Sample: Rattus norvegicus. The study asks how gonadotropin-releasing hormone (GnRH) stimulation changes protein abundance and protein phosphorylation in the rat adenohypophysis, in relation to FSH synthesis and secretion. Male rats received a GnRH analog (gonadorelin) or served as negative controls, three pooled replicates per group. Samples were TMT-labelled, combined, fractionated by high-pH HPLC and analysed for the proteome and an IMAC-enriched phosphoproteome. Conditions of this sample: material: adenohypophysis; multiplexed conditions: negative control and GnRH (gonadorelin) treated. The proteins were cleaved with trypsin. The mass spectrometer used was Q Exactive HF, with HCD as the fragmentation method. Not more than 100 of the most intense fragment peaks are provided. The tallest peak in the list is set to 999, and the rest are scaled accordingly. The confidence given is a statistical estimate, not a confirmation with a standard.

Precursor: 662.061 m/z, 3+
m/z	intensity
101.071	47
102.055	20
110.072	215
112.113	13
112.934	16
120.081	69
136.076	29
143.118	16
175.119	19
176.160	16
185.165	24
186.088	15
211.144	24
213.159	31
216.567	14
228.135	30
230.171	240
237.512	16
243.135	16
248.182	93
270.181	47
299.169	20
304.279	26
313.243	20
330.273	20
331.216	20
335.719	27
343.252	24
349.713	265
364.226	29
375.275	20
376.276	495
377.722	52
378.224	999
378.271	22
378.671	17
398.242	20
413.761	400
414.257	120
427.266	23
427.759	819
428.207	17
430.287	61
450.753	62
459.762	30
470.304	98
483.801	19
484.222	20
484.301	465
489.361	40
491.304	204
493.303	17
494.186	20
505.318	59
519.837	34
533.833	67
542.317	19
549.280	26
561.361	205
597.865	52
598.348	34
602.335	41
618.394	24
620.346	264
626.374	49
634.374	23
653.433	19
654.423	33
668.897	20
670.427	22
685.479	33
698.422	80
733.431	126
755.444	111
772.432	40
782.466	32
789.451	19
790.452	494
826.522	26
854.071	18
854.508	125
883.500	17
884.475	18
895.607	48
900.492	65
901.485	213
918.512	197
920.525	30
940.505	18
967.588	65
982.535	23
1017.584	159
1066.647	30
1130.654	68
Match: [+229.1629]-LAFHGVLVQGLEDK[+229.1629] (confident)
Modified residues: a TMT 6/10/11-plex tag on the N-terminus and a TMT 6/10/11-plex tag on K14
Chemical formula: C86[13C]8H152N20[15N]2O24
Calculated mass: 1983.1559 Da
Share of listed intensity explained: 77%
Cleavages seen: 12 of 13
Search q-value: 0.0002
Protein: Selenocysteine-specific elongation factor (Eefsec, A0A8I6AN39)
Protein positions: 431-444
Precursor neutral mass: 1983.161 Da
Annotated peaks:
101.071 → imm(Q)
102.055 → imm(E)
110.072 → imm(H)
120.081 → imm(F)
185.165 → internal-VL-CO
186.088 → internal-QG
213.159 → internal-VL
228.135 → internal-VQ
230.171 → tag ion
243.135 → internal-LE
270.181 → internal-GVL
299.169 → internal-QGL
343.252 → b1
349.713 → b4(2+)
376.276 → y1
378.224 → b5(2+)
398.242 → internal-LVQG
427.759 → b6(2+)
450.753 → y6-H2O(2+)
459.762 → y6(2+)
484.301 → b7(2+)
491.304 → y2
533.833 → b8(2+)
561.361 → b3
597.865 → b9(2+)
602.335 → y3-H2O
620.346 → y3
626.374 → b10(2+)
670.427 → a4
698.422 → b4
733.431 → y4
755.444 → b5
772.432 → y5-H2O
790.452 → y5
854.508 → b6
900.492 → y6-H2O
901.485 → y6-NH3
918.512 → y6
967.588 → b7
1017.584 → y7
1130.654 → y8